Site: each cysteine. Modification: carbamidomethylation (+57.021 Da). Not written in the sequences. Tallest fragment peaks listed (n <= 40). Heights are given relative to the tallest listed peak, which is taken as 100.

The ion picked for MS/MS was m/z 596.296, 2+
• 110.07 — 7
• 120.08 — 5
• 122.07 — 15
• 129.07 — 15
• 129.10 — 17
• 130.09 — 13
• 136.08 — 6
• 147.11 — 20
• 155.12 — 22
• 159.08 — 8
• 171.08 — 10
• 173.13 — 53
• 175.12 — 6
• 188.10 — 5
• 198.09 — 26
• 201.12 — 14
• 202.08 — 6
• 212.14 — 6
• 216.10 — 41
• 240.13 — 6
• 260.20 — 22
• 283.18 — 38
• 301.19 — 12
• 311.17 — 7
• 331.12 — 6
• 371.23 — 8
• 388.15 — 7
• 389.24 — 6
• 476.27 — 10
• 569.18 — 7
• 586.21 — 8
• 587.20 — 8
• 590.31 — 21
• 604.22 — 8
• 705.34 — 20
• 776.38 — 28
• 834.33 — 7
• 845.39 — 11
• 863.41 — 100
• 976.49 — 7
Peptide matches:
#1 AGSISADNSEIK 99%
Modified residues: none | Chemical formula: C48H82N14O21 | Calculated monoisotopic mass: 1190.5779 Da | Bonds covered: 10 of 11 | Measured neutral mass: 1190.577 Da | Order taken from the database: A1-G2
Ions assigned:
b_2: 129.07
y_1-H2O: 129.10
y_1-NH3: 130.09
y_1: 147.11
internal SA: 159.08
internal SI-CO: 173.13
a_3: 188.10
b_3-H2O: 198.09
internal SI: 201.12
internal NS: 202.08
b_3: 216.10
y_2: 260.20
b_4-H2O: 311.17
internal NSE: 331.12
y_3-H2O: 371.23
internal SADN: 388.15
y_3: 389.24
y_4: 476.27
y_5: 590.31
y_6: 705.34
y_7: 776.38
y_8-H2O: 845.39
y_8: 863.41
y_9: 976.49

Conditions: Organisms in this study: Spodoptera frugiperda and Trichoplusia ni. Proteins were proteolysed with trypsin. Processing: isotope clusters collapsed and converted to charge 1; other peaks left as measured.